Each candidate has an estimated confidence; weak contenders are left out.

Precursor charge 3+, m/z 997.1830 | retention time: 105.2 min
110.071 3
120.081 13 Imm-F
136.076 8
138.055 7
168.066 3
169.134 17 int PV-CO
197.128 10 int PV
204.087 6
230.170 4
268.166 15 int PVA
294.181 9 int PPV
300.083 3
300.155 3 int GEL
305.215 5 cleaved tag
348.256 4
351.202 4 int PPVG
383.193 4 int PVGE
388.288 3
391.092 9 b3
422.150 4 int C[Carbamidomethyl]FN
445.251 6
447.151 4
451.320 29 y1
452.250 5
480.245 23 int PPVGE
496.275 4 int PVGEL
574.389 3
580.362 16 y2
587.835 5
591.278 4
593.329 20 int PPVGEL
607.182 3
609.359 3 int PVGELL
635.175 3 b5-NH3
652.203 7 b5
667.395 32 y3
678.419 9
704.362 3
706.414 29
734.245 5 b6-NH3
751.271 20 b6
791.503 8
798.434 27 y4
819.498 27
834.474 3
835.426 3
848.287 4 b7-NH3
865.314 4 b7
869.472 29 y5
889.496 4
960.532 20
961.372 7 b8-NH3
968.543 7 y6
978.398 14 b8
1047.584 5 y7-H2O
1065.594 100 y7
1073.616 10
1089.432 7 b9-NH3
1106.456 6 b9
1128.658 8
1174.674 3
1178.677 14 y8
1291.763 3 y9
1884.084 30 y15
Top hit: DDC[Carbamidomethyl]FNVNIQPPVGELLLPVAMSEK[TMTpro] [99%]
Calculated monoisotopic mass: 2988.5261 Da
Cleavages seen: 15 of 23
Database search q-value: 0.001
Measured neutral mass: 2988.527 Da
Order not fixed by the main ion series: D1-C3, F4-N5, P10-L15

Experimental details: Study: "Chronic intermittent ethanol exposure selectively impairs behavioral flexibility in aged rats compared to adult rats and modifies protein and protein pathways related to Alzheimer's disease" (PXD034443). Taxon: Rattus norvegicus. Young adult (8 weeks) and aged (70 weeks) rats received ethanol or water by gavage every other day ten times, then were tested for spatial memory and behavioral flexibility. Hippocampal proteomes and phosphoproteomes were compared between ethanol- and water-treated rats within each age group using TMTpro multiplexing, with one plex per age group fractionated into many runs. Sample conditions: material: hippocampus; time: young adult (8 weeks old at start); tmt mix: ethanol gavage and water gavage rats; fraction: 24. Proteins were proteolysed with trypsin. Acquisition instrument: Q Exactive HF.